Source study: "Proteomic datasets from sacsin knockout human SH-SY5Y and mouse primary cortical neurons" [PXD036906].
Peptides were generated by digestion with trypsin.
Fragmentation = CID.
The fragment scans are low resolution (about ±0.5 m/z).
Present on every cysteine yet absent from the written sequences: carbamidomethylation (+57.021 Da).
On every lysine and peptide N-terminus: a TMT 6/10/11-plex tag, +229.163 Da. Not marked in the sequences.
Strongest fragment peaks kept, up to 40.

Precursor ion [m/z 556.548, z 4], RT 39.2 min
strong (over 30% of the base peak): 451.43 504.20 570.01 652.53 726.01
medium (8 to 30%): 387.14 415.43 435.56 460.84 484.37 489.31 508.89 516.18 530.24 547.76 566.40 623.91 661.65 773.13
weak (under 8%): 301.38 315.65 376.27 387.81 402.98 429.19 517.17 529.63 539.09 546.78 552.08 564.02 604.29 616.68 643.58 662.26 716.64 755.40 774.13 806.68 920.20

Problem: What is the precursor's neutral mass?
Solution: 2222.163 Da, found by subtracting 1.00728 from the m/z and multiplying the difference by 4.

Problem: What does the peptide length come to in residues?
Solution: Residues: 14.

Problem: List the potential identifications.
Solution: AQSPCFGDDDPAKK (prob. 0.99)

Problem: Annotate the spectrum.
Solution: y1 (376.27), y3^2 (402.98), y4^2 (451.43), y5^2 (508.89), y6^2 (566.40), y7^2 (623.91), y8^2 (652.53), y8^3 (435.56), y9^2 (726.01), y9^3 (484.37), y11^3 (570.01), b2 (429.19), b3 (516.18), b5 (773.13), b5^2 (387.14), b6 (920.20), b6^2 (460.84), b7^2 (489.31), b8^2 (546.78), b9^2 (604.29), b10^2 (661.65), b5-18 (755.40), b3+i (517.17), b5+i (774.13)

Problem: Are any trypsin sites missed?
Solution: Missed cleavages: 1; C-terminal to K13.

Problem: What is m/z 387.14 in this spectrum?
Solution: The peak at m/z 387.14 is assigned to b5^2, which represents the first 5 residues (AQSPC), charge 2+.

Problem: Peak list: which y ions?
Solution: y1, y3, y4, y5, y6, y7, y8, y9 and y11.